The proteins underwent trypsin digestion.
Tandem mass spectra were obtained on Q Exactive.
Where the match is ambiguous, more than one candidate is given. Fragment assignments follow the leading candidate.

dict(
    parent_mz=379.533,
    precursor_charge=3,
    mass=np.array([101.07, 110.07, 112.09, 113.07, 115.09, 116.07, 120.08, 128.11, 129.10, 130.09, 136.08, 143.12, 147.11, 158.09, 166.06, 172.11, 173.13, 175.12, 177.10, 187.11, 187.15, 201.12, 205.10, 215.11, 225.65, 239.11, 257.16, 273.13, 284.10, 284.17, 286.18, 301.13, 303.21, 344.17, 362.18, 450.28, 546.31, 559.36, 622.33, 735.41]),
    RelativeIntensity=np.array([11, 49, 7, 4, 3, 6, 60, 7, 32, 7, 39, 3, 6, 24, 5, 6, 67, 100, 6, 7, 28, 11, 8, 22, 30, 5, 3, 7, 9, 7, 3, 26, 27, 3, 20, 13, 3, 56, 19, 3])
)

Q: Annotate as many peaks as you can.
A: 175.12 (y(1)), 303.21 (y(2)), 450.28 (y(3)), 225.65 (y(3)²⁺), 622.33 (y(5)), 301.13 (b(2)), 158.09 (y(1)-NH3), 286.18 (y(2)-NH3), 273.13 (a(2)), 239.11 (internal-HT), 110.07 (H immonium), 112.09 (R-NH3 immonium), 120.08 (F immonium), 136.08 (Y immonium)

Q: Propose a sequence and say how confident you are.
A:
  YHTLGDFKR	99%

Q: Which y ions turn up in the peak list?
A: y1, y2, y3 and y5.

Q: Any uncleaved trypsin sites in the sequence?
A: Missed cleavage count: 1; located after K8.

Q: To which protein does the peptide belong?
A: Bromodomain protein-3 (bdp-3, V5IPQ4), residues 499 to 507.